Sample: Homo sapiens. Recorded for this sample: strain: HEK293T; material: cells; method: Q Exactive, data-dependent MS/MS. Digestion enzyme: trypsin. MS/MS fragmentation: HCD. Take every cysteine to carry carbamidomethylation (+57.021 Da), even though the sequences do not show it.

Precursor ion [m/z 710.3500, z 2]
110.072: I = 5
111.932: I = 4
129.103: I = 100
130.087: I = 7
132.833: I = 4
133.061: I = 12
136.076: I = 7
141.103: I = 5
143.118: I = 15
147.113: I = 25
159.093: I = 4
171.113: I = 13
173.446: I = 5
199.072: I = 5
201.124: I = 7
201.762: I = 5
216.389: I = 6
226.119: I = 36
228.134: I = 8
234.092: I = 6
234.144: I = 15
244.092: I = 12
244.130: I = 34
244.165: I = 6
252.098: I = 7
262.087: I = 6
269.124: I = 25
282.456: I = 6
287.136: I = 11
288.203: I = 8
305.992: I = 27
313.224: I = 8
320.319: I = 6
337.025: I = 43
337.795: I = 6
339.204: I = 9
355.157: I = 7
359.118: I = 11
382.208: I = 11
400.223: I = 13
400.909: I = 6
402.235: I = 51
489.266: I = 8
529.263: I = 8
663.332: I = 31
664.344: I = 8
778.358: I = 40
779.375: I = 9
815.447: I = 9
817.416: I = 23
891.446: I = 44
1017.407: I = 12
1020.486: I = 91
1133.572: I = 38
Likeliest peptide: [+43.0058]-DKIELDSSSPASK
Confidence in the match: 99%
Error: -2.4 ppm; Bonds covered: 9 of 12; Taxon: Homo sapiens; Stretches of unproven order: D1-K2, P10-A11
Peak identities:
| m/z | ion |
|---|---|
| 147.113 | y1 |
| 234.144 | y2 |
| 402.235 | y4 |
| 489.266 | y5 |
| 663.332 | y7 |
| 778.358 | y8 |
| 891.446 | y9 |
| 1020.486 | y10 |
| 1133.572 | y11 |
| 287.136 | b2 |
| 400.223 | b3 |
| 529.263 | b4 |
| 129.103 | y1-H2O |
| 130.087 | y1-NH3 |
| 269.124 | b2-H2O |
| 382.208 | b3-H2O |